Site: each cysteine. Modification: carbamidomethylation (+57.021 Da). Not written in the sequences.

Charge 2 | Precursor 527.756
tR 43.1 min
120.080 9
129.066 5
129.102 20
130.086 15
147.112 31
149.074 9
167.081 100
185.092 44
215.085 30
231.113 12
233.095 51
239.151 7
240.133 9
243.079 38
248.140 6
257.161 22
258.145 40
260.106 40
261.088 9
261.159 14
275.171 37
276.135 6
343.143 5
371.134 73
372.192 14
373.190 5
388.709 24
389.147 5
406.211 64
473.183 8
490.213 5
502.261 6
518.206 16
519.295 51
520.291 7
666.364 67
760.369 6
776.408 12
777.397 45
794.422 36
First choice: EMQFLMQK (0.99)
Molecular formula: C46H75N11O13S2; Theoretical neutral mass: 1053.4987 Da; Intensity explained: 70%; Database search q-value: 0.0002
Annotation: F immonium 120.08 | y1-H2O 129.10 | y1-NH3 130.09 | y1 147.11 | a2 233.10 | b2-H2O 243.08 | internal QF-CO 248.14 | y2-H2O 257.16 | y2-NH3 258.15 | internal MQ 260.11 | b2 261.09 | internal FL 261.16 | y2 275.17 | internal QF 276.14 | b3-H2O 371.13 | internal LMQ 373.19 | b3 389.15 | y3 406.21 | b4-H2O 518.21 | y4 519.30 | y5 666.36 | y6-NH3 777.40 | y6 794.42

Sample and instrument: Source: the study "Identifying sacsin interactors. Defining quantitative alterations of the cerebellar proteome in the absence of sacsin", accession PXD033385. The study's record names Homo sapiens and Mus musculus. Experimental condition: strain: C57BL/6; material: cerebellum; genotype: wild type; extract: whole tissue lysate (8 M urea); method: Orbitrap Exploris 480. The enzyme used for digestion was trypsin. Method used for fragmentation: HCD.